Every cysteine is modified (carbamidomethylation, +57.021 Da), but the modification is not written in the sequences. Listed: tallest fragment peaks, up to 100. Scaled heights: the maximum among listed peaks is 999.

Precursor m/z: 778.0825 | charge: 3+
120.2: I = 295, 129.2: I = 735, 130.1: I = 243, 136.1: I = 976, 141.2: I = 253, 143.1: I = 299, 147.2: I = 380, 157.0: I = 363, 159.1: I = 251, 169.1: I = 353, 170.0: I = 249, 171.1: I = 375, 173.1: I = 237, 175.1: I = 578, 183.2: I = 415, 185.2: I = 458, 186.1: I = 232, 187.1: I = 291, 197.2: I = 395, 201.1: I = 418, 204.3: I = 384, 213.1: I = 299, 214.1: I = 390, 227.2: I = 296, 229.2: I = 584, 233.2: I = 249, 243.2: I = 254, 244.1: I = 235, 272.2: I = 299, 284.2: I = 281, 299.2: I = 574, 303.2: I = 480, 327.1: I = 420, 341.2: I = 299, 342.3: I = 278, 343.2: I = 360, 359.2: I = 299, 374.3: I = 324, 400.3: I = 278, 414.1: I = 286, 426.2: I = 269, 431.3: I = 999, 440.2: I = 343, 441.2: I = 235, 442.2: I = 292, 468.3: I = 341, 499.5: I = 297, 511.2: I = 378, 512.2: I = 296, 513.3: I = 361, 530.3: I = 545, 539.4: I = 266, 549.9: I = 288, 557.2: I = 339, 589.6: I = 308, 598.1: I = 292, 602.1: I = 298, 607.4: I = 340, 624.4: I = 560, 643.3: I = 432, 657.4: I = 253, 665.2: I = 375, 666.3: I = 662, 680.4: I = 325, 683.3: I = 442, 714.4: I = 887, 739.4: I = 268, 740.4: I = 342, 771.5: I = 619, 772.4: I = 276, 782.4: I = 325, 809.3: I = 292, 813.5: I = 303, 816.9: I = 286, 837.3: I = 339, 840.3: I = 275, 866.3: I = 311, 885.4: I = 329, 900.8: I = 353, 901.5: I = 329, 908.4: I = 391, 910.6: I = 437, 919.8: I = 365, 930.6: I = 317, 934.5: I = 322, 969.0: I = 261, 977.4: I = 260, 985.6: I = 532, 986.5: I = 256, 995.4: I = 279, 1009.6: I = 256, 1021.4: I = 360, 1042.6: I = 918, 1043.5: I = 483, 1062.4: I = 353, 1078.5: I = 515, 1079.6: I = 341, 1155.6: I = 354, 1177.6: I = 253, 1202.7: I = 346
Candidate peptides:
  GGVAGNM(ox)AYAIGVLGGDVALVGAVGK (confidence 0.99)
Chemical formula: C102H170N28O32S
Theoretical neutral mass: 2331.2257 Da
Bond coverage: 17 of 25
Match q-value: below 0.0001
Organism: Mycolicibacterium smegmatis
Neutral mass: 2331.226 Da
Matched peaks: 136.1: Y immonium; 147.2: y1; 187.1: y2-NH3; 204.3: y2; 214.1: b3; 303.2: y3; 374.3: y4; 431.3: y5; 530.3: y6; 589.6: b13^2+; 643.3: y7; 714.4: y8; 739.4: y17-H2O^2+; 809.3: a9; 813.5: y9; 837.3: b9; 908.4: b10; 985.6: y11; 986.5: y11 isotope; 1021.4: b11; 1042.6: y12; 1043.5: y12 isotope; 1078.5: b12; 1079.6: b12 isotope; 1155.6: y13; 1177.6: b13

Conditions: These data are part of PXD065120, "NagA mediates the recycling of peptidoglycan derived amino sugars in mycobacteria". Sample source (organism): Mycolicibacterium smegmatis. The digesting enzyme was trypsin. For these measurements the instrument was Orbitrap Fusion. Fragments were measured at unit resolution, so match them within 0.5 m/z.